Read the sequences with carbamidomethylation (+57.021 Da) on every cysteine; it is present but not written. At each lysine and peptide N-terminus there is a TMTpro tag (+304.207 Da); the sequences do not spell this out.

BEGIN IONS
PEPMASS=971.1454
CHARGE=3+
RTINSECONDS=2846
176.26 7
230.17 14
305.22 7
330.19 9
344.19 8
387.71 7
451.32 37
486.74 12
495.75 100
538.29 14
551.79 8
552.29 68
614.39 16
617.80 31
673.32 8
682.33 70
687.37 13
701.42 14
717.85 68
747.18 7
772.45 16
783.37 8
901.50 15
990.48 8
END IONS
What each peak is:
b7^2+	495.75
b10^2+	682.33
b11^2+	717.85
b8^2+	552.29
y1	451.32
y2	614.39
y4	772.45
y5	901.50
y3	701.42
b4	687.37
b7-H2O^2+	486.74
b7	990.48
b10-H2O^2+	673.32
b12^2+	783.37
b4^2+	344.19
b5^2+	387.71
ID: ASSHSTDLMEAMAMGSVEASYK
P(correct): 99%
Competing matches: none
Modified residues: only the fixed ones; Elemental formula: C110[13C]14H201N27[15N]4O42S3; Mass error: +2.9 ppm; Share of listed intensity explained: 83%; Cleavages seen: 12 of 21; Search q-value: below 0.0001; Source protein: Isoform M1 of Pyruvate kinase PKM (Pkm, P52480-2); Protein's organism: Mus musculus; Observed mass: 2910.414 Da; Order taken from the database: A1-H4, T6-D7, M9-E10, A13-V17

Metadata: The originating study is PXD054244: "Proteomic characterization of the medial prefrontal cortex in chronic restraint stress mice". This sample is of Mus musculus origin. Experimental condition: material: medial prefrontal cortex. Enzyme: trypsin. The instrument used was Orbitrap Fusion Lumos.